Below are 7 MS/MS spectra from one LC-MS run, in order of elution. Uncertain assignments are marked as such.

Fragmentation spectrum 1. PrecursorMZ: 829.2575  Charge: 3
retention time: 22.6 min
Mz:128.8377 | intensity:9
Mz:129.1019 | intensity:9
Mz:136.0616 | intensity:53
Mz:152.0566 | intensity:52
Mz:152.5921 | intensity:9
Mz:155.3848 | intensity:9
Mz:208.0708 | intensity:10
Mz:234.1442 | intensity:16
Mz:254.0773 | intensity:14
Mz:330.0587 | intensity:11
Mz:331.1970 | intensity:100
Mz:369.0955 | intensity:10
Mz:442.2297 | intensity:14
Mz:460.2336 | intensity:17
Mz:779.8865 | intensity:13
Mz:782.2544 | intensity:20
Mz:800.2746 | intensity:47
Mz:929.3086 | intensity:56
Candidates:
1. ESEHDSDESS[Phospho]DDDS[Phospho]DSEEPSK: 0.25
2. ESEHDSDESSDDDS[Phospho]DS[Phospho]EEPSK: 0.20
3. ESEHDSDESS[Phospho]DDDSDS[Phospho]EEPSK: 0.15
4. ESEHDSDES[Phospho]SDDDS[Phospho]DSEEPSK: 0.10
Positional isomers that this scan does not fully resolve.
Marked peaks, assuming the first: y2 = 234.1442; y3 = 331.1970; b7 = 800.2746; b8 = 929.3086; y1-H2O = 129.1019; y4-H2O = 442.2297; b7-H2O = 782.2544

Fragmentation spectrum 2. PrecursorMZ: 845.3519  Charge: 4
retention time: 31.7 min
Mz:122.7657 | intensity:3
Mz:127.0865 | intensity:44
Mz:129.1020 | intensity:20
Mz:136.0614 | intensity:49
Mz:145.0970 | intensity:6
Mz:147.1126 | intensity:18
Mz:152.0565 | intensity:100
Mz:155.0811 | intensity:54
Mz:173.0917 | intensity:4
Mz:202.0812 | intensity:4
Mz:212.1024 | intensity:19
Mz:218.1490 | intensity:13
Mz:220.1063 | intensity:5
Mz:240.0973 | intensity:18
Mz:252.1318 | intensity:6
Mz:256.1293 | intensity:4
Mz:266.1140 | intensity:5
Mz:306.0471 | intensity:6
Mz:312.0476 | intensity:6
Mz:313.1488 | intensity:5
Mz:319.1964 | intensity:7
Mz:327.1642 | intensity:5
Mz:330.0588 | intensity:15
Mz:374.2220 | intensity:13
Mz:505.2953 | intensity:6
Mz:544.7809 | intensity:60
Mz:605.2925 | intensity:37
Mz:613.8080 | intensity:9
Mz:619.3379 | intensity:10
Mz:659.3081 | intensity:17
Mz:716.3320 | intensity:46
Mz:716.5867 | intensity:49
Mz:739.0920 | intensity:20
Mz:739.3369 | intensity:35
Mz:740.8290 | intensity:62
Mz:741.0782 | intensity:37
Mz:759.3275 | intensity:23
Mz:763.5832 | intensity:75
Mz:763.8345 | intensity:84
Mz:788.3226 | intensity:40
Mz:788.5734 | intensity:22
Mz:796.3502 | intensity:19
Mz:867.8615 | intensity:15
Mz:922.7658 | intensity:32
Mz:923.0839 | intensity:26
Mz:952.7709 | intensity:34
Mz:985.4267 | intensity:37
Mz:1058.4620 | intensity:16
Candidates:
1. ATGPPSQNSNIGTGRGS[Phospho]EGDC[Carbamidomethyl]S[Phospho]PEDKNSVTAK: 0.25
2. ATGPPS[Phospho]QNSNIGTGRGSEGDC[Carbamidomethyl]S[Phospho]PEDKNSVTAK: 0.20
3. ATGPPSQNS[Phospho]NIGTGRGSEGDC[Carbamidomethyl]S[Phospho]PEDKNSVTAK: 0.20
4. ATGPPSQNSNIGT[Phospho]GRGSEGDC[Carbamidomethyl]S[Phospho]PEDKNSVTAK: 0.10
Positional isomers that this scan does not fully resolve.
Marked peaks, assuming the first: y1 = 147.1126; y2 = 218.1490; y3 = 319.1964; y5 = 505.2953; y6 = 619.3379; y7^2+ = 374.2220; y10^2+ = 544.7809; b2 = 173.0917; b4 = 327.1642; y1-H2O = 129.1020; y12-H3PO4^2+ = 659.3081; b2-H2O = 155.0811; b3-H2O = 212.1024; a2 = 145.0970

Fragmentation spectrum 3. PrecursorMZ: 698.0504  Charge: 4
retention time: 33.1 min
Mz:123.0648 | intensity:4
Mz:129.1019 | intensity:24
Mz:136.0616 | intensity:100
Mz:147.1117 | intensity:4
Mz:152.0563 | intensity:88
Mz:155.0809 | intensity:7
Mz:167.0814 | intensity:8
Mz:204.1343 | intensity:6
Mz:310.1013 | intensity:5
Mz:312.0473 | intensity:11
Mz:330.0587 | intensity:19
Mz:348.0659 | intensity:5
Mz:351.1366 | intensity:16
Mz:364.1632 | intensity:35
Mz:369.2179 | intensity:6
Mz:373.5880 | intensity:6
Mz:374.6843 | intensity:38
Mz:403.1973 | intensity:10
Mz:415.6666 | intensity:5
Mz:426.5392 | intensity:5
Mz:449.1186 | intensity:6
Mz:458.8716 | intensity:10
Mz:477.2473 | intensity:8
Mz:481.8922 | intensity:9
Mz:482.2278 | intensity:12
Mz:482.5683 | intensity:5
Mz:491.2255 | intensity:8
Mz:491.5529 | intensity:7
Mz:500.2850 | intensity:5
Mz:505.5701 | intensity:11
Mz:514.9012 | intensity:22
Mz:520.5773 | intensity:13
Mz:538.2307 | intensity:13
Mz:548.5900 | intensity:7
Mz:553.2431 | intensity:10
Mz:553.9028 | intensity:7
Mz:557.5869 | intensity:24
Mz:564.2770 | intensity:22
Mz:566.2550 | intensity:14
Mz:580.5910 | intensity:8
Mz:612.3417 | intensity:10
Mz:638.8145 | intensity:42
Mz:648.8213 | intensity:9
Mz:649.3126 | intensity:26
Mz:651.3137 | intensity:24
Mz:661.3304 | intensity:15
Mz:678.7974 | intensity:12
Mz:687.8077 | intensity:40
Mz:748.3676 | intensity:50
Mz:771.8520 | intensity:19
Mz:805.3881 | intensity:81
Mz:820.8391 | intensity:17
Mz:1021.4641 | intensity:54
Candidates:
1. GSHS[Phospho]PQRPQLHS[Phospho]PAQSEGPSSLC[Carbamidomethyl]GK: 0.80
2. GS[Phospho]HSPQRPQLHS[Phospho]PAQSEGPSSLC[Carbamidomethyl]GK: 0.20
Positional isomers that this scan does not fully resolve.
From protein: Zinc finger and BTB domain-containing protein 48 (ZBTB48, P10074)
Taxon: Homo sapiens
Marked peaks, assuming the first: y1 = 147.1117; y2 = 204.1343; y3 = 364.1632; y4 = 477.2473; y5 = 564.2770; y6 = 651.3137; y7 = 748.3676; y7^2+ = 374.6843; y8 = 805.3881; y8^2+ = 403.1973; y10 = 1021.4641; b4 = 449.1186; b7^2+ = 415.6666; b14^2+ = 820.8391; y1-H2O = 129.1019; y11-H2O^2+ = 566.2550; b4-H3PO4 = 351.1366; b12-H3PO4^2+ = 687.8077; b14-H3PO4^2+ = 771.8520; int GP = 155.0809

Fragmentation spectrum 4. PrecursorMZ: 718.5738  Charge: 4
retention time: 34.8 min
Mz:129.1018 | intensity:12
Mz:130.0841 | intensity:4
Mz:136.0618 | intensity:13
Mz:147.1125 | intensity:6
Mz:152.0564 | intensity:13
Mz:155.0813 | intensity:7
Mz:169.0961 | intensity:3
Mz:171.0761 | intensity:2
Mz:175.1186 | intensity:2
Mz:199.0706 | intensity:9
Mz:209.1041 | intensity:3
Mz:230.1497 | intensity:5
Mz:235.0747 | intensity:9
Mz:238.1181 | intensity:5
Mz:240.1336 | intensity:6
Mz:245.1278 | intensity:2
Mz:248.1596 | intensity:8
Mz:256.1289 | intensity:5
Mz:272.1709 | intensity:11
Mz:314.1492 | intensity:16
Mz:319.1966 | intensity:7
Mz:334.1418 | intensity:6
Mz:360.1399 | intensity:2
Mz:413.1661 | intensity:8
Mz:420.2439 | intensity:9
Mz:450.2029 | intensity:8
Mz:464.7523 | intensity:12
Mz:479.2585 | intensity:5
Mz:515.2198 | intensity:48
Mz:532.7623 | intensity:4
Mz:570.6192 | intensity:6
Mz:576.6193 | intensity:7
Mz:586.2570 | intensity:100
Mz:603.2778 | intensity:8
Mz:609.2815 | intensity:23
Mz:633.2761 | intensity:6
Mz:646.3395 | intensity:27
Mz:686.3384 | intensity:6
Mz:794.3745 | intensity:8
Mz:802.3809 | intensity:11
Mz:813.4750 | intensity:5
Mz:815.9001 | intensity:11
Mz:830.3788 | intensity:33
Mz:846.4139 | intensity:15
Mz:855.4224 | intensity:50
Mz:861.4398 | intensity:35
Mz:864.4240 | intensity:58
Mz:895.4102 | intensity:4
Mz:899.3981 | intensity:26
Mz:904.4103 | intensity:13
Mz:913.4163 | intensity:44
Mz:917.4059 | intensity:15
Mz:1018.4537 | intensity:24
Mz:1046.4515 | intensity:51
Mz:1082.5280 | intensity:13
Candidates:
1. RGEGDAPFSEPGTTSTQRPSS[Phospho]PETATK: 0.65
2. RGEGDAPFSEPGTTSTQRPS[Phospho]SPETATK: 0.10
3. RGEGDAPFSEPGTTS[Phospho]TQRPSSPETATK: 0.10
Positional isomers that this scan does not fully resolve.
From protein: Serine/arginine repetitive matrix protein 2 (SRRM2, Q9UQ35)
Taxon: Homo sapiens
Marked peaks, assuming the first: y1 = 147.1125; y2 = 248.1596; y3 = 319.1966; y4 = 420.2439; y6 = 646.3395; y17^2+ = 913.4163; y17^3+ = 609.2815; b5 = 515.2198; b6 = 586.2570; b8 = 830.3788; b9 = 917.4059; b10 = 1046.4515; y1-H2O = 129.1018; y1-NH3 = 130.0841; y2-H2O = 230.1497; y13-H3PO4^2+ = 686.3384; y16-H3PO4^2+ = 815.9001; y17-H3PO4^2+ = 864.4240; y17-H2O^2+ = 904.4103; b9-H2O = 899.3981; b9-H2O^2+ = 450.2029; a8 = 802.3809; a10 = 1018.4537; int PG = 155.0813; int AP = 169.0961; int PGT-H2O = 238.1181; int PF = 245.1278; int PGT = 256.1289

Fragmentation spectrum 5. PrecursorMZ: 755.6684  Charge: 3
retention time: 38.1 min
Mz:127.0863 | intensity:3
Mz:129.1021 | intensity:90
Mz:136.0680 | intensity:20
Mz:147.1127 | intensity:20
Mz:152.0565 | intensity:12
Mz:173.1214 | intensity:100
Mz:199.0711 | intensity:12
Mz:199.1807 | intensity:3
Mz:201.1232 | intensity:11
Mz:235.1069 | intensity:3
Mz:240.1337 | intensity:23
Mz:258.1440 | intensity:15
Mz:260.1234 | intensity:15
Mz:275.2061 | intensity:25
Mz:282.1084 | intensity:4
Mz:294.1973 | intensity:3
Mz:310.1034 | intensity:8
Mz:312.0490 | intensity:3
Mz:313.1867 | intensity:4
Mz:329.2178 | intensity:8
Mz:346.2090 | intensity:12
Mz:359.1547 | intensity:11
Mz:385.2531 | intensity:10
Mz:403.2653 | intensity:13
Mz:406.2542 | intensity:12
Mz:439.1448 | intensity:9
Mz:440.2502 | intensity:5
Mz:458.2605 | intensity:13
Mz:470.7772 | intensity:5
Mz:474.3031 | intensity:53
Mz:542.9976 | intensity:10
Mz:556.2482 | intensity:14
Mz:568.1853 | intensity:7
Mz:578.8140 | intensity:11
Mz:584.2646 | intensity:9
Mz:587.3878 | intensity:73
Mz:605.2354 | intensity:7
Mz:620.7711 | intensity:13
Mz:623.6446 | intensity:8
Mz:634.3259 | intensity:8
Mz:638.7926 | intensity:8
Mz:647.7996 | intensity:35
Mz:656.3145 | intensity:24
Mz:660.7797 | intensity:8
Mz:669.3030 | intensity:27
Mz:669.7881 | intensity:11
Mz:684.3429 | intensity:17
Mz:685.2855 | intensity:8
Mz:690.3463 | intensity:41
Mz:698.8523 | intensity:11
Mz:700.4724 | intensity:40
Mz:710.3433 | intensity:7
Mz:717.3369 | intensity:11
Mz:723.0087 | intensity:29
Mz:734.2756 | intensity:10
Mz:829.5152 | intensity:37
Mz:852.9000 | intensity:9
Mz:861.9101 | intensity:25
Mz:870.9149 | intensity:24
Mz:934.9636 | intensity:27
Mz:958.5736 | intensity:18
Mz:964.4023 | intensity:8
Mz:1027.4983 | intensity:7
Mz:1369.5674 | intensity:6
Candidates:
1. SLKES[Phospho]EQES[Phospho]EEEILAQKK: 0.99
Chemical formula: C88H151N23O42P2
Monoisotopic mass: 2263.9862 Da
Precursor error: -1.3 ppm
From protein: HIRA-interacting protein 3 (HIRIP3, Q9BW71)
Taxon: Homo sapiens
Marked peaks: y1 = 147.1127; y2 = 275.2061; y3 = 403.2653; y4 = 474.3031; y5 = 587.3878; y5^2+ = 294.1973; y6 = 700.4724; y7 = 829.5152; b2 = 201.1232; b3 = 329.2178; b4 = 458.2605; y1-H2O = 129.1021; y3-H2O = 385.2531; y7-H2O^2+ = 406.2542; y8-H2O^2+ = 470.7772; y10-H3PO4^2+ = 578.8140; b4-H2O = 440.2502; b10-H3PO4^2+ = 605.2354; b12-H3PO4^2+ = 734.2756; precursor-H3PO4^3+ = 723.0087; int LAQ = 313.1867

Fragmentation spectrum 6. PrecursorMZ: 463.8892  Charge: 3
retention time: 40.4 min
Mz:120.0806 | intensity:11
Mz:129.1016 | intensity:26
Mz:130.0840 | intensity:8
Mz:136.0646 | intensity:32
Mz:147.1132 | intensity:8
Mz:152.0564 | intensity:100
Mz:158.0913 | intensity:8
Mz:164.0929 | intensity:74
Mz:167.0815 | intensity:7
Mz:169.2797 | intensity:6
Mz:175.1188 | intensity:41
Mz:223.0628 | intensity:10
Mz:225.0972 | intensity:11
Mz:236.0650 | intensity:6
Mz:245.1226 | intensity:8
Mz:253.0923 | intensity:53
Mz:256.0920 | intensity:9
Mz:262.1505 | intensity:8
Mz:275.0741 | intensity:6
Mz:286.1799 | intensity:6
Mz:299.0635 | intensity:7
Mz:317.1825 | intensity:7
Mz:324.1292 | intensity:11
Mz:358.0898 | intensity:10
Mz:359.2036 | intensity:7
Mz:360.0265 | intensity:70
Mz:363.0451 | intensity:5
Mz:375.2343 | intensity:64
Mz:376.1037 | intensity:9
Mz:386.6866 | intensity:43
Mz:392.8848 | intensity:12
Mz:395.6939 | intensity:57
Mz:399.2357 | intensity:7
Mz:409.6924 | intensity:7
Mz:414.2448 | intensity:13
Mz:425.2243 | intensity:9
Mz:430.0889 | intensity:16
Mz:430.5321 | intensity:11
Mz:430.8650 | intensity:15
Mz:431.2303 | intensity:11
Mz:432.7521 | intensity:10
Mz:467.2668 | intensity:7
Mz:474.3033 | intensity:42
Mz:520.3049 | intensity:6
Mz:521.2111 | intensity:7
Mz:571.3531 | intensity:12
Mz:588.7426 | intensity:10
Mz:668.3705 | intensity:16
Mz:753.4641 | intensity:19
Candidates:
1. DHASQLS[Phospho]PVLSR: 0.90
2. DHAS[Phospho]QLSPVLSR: 0.10
Positional isomers that this scan does not fully resolve.
Chemical formula: C55H93N18O22P
Monoisotopic mass: 1388.6449 Da
Precursor error: +0.6 ppm
From protein: Zinc finger CCCH domain-containing protein 3 (ZC3H3, Q8IXZ2)
Taxon: Homo sapiens
Marked peaks, assuming the first: y1 = 175.1188; y2 = 262.1505; y3 = 375.2343; y4 = 474.3033; y5 = 571.3531; y5^2+ = 286.1799; b2 = 253.0923; b3 = 324.1292; y1-NH3 = 158.0913; y2-NH3 = 245.1226; y7-H3PO4 = 753.4641; b5-H2O = 521.2111; b8-H3PO4^2+ = 409.6924; a2 = 225.0972; precursor-H3PO4^3+ = 431.2303

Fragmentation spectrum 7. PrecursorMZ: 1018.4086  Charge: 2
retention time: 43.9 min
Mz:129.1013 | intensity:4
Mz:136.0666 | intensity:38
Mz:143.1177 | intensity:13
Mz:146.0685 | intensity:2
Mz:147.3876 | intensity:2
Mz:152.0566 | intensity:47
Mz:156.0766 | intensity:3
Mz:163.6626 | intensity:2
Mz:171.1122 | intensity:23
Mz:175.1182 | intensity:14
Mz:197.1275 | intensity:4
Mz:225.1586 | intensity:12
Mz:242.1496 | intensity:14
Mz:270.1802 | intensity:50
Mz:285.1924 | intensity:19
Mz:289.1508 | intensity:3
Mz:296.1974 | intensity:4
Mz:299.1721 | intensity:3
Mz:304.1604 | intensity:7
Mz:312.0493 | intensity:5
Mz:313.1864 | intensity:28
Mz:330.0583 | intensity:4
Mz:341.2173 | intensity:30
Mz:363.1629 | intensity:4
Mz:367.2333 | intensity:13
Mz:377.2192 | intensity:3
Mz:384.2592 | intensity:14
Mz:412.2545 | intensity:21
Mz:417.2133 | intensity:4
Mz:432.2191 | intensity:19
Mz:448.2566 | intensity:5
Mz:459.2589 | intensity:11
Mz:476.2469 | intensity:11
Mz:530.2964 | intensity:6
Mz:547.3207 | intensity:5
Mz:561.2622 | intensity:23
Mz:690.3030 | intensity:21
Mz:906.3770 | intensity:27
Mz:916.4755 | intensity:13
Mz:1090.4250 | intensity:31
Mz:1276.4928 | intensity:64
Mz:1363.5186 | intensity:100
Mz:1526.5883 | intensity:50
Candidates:
1. GLVAAYSGES[Phospho]DSEEEQER: 0.98
Chemical formula: C79H123N22O39P
Monoisotopic mass: 2034.8055 Da
Precursor error: -1.4 ppm
From protein: RNA-binding protein 10 (RBM10, P98175)
Taxon: Homo sapiens
Marked peaks: y1 = 175.1182; y2 = 304.1604; y3 = 432.2191; y4 = 561.2622; y5 = 690.3030; y7 = 906.3770; b2 = 171.1122; b3 = 270.1802; b4 = 341.2173; b5 = 412.2545; y9-H3PO4 = 1090.4250; y11-H3PO4 = 1276.4928; y12-H3PO4 = 1363.5186; y13-H3PO4 = 1526.5883; a2 = 143.1177; a5 = 384.2592; int VAA = 242.1496

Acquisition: Taxon: Homo sapiens. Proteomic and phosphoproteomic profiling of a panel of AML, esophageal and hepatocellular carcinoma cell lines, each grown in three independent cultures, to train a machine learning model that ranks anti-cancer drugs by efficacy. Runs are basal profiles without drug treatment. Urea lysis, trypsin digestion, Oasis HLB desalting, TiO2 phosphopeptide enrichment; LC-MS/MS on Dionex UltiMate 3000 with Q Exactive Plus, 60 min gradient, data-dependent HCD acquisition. Experimental condition: material: cancer cell line. Digestion enzyme: trypsin. What were the spectra measured on? Q Exactive Plus.